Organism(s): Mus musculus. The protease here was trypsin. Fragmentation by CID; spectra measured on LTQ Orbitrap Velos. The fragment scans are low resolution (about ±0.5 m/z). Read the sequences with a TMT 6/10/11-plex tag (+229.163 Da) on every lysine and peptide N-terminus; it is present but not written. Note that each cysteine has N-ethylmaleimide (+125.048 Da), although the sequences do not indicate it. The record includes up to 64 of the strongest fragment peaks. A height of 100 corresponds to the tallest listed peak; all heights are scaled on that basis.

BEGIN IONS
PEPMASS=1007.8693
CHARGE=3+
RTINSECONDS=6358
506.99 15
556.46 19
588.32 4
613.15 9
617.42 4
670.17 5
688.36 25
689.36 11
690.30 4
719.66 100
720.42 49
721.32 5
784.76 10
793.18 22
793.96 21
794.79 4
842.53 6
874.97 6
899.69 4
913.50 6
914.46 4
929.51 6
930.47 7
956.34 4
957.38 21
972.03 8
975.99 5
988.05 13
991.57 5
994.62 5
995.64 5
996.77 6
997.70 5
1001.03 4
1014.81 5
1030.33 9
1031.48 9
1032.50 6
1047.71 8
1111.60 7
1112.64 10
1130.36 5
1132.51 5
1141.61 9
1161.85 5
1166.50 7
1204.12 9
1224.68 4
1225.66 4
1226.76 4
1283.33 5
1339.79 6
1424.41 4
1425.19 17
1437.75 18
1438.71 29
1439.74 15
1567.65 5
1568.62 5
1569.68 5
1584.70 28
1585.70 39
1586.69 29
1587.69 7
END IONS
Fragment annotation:
506.99 b8++ or y8-H2O++
556.46 b9++ or y9-H2O++
588.32 y5
617.42 b4
688.36 b5
689.36 b5 isotope
719.66 b12++
793.18 y13++
842.53 y14++
899.69 y15++
913.50 b7
914.46 b7 isotope
929.51 y7
1030.33 y8
1111.60 b9
1224.68 b10
1424.41 b24++
1437.75 b12
1584.70 y13
Potential peptides: {"STQAAPQVVLNVPETQVTCLENGLR": "90%"}
Chemical formula: C127[13C]4H218N35[15N]O43S; Explained intensity: 40%; Bond coverage: 11 of 24; Protein: Mitochondrial-processing peptidase subunit beta (Pmpcb, Q9CXT8); Location: 44-68; Neutral mass: 3020.586 Da